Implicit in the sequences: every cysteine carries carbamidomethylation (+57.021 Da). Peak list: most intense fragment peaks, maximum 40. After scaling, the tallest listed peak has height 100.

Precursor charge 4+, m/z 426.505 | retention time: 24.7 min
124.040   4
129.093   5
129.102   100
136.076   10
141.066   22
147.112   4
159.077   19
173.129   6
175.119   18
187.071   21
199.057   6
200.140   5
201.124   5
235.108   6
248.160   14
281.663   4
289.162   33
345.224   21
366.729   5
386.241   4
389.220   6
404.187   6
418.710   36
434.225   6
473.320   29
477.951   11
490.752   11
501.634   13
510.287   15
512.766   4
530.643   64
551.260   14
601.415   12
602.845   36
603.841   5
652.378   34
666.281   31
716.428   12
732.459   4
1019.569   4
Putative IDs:
- LSAKVGKGTEMKKVAR (prob. 99%)
Theoretical neutral mass: 1701.9924 Da
Intensity explained: 51%
Source protein: CLOCK-interacting pacemaker (CIPC, Q9C0C6)
Order taken from the database: G6-K7, G8-E10, V14-A15
Marked peaks: 141.066 SA-H2O internal, 159.077 SA internal, 173.129 a2, 175.119 y1, 200.140 AK internal, 201.124 b2, 345.224 y3, 366.729 y6 2+, 386.241 SAKV internal, 473.320 y4, 477.951 y13 3+, 501.634 y14 3+, 510.287 y9 2+, 530.643 y15 3+, 601.415 y5, 602.845 y11 2+, 652.378 y12 2+, 716.428 y13 2+, 732.459 y6, 1019.569 y9

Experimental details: Sample species: Homo sapiens. Digestion: trypsin. Tandem mass spectra were obtained by HCD.